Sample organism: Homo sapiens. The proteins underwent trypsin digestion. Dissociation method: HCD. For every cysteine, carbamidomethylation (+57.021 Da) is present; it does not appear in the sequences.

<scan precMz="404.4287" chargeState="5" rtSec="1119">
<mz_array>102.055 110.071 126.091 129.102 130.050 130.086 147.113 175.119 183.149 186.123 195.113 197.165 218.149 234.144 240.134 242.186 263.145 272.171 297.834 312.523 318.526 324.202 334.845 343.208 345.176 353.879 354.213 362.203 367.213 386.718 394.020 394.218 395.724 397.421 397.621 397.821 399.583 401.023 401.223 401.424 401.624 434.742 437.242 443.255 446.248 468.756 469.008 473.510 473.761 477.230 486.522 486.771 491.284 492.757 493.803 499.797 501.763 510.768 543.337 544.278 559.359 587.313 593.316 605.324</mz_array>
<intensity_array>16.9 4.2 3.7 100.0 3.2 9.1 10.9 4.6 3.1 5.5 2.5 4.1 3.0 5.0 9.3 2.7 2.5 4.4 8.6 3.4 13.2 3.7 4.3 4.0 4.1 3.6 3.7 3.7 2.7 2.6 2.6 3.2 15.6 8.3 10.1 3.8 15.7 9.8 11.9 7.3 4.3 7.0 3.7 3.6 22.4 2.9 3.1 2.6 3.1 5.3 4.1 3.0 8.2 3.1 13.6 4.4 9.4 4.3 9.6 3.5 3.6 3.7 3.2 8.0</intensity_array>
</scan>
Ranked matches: {"KLKEKEELETGKKDQSK": "confident"}
Mods: none
Chemical formula: C86H152N24O31
Mass error: +0.8 ppm
Share of listed intensity explained: 61%
Protein match: Eukaryotic translation initiation factor 5B (EIF5B, O60841)
Residues: 252-268
Species: Homo sapiens
Observed mass: 2017.107 Da
Explained peaks:
E immonium: 102.06
y1-H2O+: 129.10
y1-NH3+: 130.09
y1+: 147.11
y2+: 234.14
b2+: 242.19
y8+++: 297.83
y3-NH3+: 345.18
y3+: 362.20
y6++: 367.21
y7-H2O++: 386.72
y7++: 395.72
precursor-NH3^5: 401.02
precursor-NH3^5 isotope: 401.22
precursor-NH3^5 2nd isotope: 401.42
precursor-NH3^5 3rd isotope: 401.62
b7-NH3++: 434.74
y8-H2O++: 437.24
b7++: 443.26
y8++: 446.25
y4+: 477.23
b8-NH3++: 491.28
b8++: 499.80
y9-H2O++: 501.76
y9++: 510.77
y5-H2O+: 587.31
y5+: 605.32